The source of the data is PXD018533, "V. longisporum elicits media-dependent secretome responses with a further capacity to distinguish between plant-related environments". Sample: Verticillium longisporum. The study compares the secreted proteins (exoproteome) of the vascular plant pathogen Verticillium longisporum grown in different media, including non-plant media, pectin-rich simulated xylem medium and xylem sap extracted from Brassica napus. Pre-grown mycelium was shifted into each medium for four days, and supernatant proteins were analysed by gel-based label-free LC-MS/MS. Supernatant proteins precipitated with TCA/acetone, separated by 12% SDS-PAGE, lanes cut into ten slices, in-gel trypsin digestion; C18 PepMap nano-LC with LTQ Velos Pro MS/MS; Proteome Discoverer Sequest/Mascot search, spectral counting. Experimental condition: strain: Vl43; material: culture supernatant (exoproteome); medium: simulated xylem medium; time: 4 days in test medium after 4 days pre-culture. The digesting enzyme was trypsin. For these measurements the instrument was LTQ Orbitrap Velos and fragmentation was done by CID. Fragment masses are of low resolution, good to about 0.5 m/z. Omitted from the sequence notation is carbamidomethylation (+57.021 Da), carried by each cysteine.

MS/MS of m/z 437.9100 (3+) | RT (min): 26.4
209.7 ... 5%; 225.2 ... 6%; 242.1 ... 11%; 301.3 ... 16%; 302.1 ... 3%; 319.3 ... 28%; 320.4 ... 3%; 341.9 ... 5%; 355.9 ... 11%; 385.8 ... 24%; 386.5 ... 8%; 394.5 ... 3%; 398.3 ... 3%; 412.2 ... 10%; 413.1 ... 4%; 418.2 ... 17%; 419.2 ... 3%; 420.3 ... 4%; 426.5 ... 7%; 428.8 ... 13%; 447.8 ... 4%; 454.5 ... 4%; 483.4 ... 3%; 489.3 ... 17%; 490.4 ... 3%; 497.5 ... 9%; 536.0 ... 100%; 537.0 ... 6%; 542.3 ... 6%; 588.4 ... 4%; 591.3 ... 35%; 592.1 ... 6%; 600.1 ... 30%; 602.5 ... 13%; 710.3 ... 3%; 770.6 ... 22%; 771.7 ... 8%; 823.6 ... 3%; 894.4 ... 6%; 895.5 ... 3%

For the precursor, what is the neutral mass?
1310.708 Da, the result of (m/z minus 1.00728) times 3.

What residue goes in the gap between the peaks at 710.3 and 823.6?
The gap comes to 113.3. The residue that fits is leucine or isoleucine (L/I), residue mass 113.1.

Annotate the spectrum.
319.3: y3 +GSR
418.2: y4 +V
209.7: y4++
489.3: y5 +A
602.5: y6 +L
770.6: y8 +PA
385.8: y8++
454.5: y9++ +H
536.0: y10++ +Y
600.1: y11++ +Q
242.1: b2 +IQ
542.3: b4 +YH
710.3: b6 +PA
355.9: b6++
823.6: b7 +L
412.2: b7++
894.4: b8 +A
447.8: b8++
497.5: b9++ +V
301.3: y3-H2O
225.2: b2-NH3
419.2: y4 iso1
490.4: y5 iso1
771.7: y8 iso1
895.5: b8 iso1

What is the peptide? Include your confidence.
- IQYHPALAVGSR [99%]

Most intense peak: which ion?
Peak at m/z 536.0, assigned y10++: the last 10 residues (YHPALAVGSR), charge 2+.

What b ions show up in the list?
b2, b4, b6, b7, b8 and b9.

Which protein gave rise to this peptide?
5'-Nucleotidase C-terminal domain-containing protein (BN1708_000888, A0A0G4M8B5), residues 462 to 473; the same sequence is also encoded elsewhere (other genes: 1).

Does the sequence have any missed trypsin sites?
Missed cleavages: none.